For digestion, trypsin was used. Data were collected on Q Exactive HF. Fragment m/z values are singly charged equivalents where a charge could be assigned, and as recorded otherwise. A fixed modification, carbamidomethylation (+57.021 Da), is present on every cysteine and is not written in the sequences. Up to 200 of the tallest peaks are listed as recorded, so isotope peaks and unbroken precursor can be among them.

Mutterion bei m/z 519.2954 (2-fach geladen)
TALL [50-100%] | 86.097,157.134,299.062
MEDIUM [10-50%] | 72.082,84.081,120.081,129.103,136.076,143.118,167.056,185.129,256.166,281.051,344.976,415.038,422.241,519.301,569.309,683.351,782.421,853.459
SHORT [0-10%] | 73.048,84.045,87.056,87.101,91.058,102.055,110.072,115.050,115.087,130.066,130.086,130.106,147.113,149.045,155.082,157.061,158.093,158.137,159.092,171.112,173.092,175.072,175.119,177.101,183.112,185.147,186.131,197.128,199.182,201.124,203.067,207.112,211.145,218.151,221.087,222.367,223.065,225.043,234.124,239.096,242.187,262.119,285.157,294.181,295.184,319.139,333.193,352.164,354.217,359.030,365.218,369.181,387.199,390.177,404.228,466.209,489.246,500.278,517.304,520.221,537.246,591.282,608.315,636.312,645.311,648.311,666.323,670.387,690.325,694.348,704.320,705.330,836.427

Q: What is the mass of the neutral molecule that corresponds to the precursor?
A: First m/z − 1.00728, then × 2: 1036.576 Da.

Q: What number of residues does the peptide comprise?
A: Residues: 10.

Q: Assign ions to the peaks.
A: y1 (147.113) | y2 (218.151) | y3 (365.218) | y4 (422.241) | y5 (569.309) | y5++ (285.157) | y6 (683.351) | y7 (782.421) | y8 (853.459) | b2 (185.129) | b3 (256.166) | y1-H2O (129.103) | y1-NH3 (130.086) | y2-NH3 (201.124) | y4-H2O (404.228) | y6-NH3 (666.323) | y8-NH3 (836.427) | a2 (157.134) | AV-CO internal (143.118) | AV internal (171.112) | NF-CO internal (234.124) | NF internal (262.119) | NFG internal (319.139) | FGF internal (352.164) | NFGF internal (466.209) | imm. V (72.082) | imm. K-NH3 (84.081) | imm. L/I (86.097) | imm. N (87.056) | imm. F (120.081) | imm. L/I iso1 (87.101) | y1-H2O iso1 (130.106) | a2 iso1 (158.137) | b2 iso1 (186.131)

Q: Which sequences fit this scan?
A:
1. AIAVNFGFAK	probable, 90%

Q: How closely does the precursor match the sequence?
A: Theoretical m/z = 519.2926, thus error = +5.5 ppm.

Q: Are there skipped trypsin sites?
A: Count: 0.

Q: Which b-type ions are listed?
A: b2 and b3.